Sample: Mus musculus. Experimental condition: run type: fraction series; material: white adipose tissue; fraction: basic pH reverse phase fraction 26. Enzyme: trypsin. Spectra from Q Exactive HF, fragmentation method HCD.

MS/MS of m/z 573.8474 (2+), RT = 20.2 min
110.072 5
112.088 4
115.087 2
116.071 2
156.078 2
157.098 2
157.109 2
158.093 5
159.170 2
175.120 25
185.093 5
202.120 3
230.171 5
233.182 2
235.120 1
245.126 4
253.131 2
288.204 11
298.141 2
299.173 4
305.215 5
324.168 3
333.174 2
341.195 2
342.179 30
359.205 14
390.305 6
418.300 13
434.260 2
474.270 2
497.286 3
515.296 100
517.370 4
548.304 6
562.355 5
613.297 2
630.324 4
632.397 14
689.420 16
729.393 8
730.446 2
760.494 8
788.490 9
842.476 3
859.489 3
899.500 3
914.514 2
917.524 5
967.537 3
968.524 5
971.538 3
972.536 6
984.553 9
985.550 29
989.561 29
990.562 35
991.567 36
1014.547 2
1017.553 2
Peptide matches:
#1 (+304.21)-LVDGVPSR	very strong, 99%
Mods: a TMTpro tag on the N-terminus | Calculated mass: 1145.6729 Da | Mass error: +6.4 ppm | Matched intensity: 55% | Cleavages seen: 6 of 7 | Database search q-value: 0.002
Peak annotations:
515.296 y5
342.179 y3-17
175.120 y1
689.420 b4
359.205 y3
632.397 b3
418.300 b1
788.490 b5
729.393 y7
760.494 a5
390.305 a1
305.215 intact tag
185.093 int. PS
158.093 y1-17
630.324 y6
245.126 y2-17
517.370 b2
112.088 imm R-17
497.286 y5-18
613.297 y6-17
157.098 int. GV
341.195 y3-18
157.109 y1-18